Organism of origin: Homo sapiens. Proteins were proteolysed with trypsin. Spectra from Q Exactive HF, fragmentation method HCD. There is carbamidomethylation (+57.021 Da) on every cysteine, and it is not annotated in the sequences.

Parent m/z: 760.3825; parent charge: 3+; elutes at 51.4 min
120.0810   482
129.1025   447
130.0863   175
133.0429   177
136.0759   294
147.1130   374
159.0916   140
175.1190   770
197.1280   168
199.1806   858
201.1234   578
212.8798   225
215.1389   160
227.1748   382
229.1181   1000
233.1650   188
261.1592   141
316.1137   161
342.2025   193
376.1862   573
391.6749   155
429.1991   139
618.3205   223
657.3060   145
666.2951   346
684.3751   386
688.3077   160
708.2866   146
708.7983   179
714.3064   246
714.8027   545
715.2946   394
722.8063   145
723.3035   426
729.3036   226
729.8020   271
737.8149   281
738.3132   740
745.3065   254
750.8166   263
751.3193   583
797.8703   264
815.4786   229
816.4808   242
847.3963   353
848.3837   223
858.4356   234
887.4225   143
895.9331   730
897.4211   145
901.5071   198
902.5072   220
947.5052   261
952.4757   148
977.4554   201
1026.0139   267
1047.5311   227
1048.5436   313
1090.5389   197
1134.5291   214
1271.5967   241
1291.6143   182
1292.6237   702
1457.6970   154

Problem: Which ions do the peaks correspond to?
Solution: 175.1190 -> y(1) | 618.3205 -> y(6) | 847.3963 -> y(9) | 1134.5291 -> y(12) | 1271.5967 -> y(13) | 797.8703 -> y(15)^2+ | 895.9331 -> y(17)^2+ | 952.4757 -> y(18)^2+ | 1026.0139 -> y(19)^2+ | 1090.5389 -> y(20)^2+ | 229.1181 -> b(2) | 376.1862 -> b(3) | 887.4225 -> y(17)-NH3^2+ | 201.1234 -> a(2) | 120.0810 -> Imm-F | 159.0916 -> Imm-W

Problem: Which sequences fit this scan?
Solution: VEFLPVHWHSSLGGDATGVDR
Match confidence: high

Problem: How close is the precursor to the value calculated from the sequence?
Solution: Expected m/z 760.3783; deviation +5.5 ppm.

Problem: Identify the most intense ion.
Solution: The peak at m/z 229.1181 belongs to b(2), i.e. the first 2 residues (VE), charge 1+.